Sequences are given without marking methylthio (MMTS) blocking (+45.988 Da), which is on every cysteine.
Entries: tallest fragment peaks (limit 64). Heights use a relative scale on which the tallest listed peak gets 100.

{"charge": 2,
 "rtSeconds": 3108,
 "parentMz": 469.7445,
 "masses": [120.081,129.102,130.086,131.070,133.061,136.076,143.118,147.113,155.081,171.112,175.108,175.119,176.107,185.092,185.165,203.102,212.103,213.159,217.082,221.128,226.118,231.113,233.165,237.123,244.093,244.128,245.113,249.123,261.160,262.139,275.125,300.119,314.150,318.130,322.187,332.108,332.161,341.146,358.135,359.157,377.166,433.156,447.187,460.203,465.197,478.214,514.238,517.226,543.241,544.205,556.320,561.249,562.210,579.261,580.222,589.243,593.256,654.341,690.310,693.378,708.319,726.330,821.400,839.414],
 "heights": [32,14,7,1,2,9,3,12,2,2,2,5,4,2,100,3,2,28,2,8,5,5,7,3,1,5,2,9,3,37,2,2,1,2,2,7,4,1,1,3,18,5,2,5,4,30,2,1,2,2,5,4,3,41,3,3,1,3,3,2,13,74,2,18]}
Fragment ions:
  147.11 y1+ +K
  262.14 y2+ +D
  377.17 y3+ +D
  478.21 y4+ +T
  579.26 y5+ +T
  726.33 y6+ +F
  839.41 y7+ +L
  213.16 b2+ +VL
  129.10 y1-H2O+
  130.09 y1-NH3+
  244.13 y2-H2O+
  245.11 y2-NH3+
  359.16 y3-H2O+
  460.20 y4-H2O+
  561.25 y5-H2O+
  708.32 y6-H2O+
  821.40 y7-H2O+
  185.17 a2+
  175.11 int TT-CO
  185.09 int TT-H2O
  203.10 int TT
  217.08 int TD
  221.13 int FT-CO
  231.11 int FT-H2O
  233.17 int LF-CO
  249.12 int FT
  261.16 int LF
  300.12 int TTD-H2O
  318.13 int TTD
  332.11 int TDD
  433.16 int TTDD
  465.20 int FTTD
  120.08 immonium F
Candidate peptides: {"VLFTTDDK": "99%"}
PTMs: none; Monoisotopic mass: 937.4757 Da; Precursor error: -1.3 ppm; Matched intensity: 86%; Backbone bonds with an ion: 7 of 7; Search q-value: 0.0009; Stretches of unproven order: none

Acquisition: The biological source of the sample is Marchantia polymorpha. Cleaved with trypsin. Spectra from Orbitrap Exploris 480, fragmentation method HCD.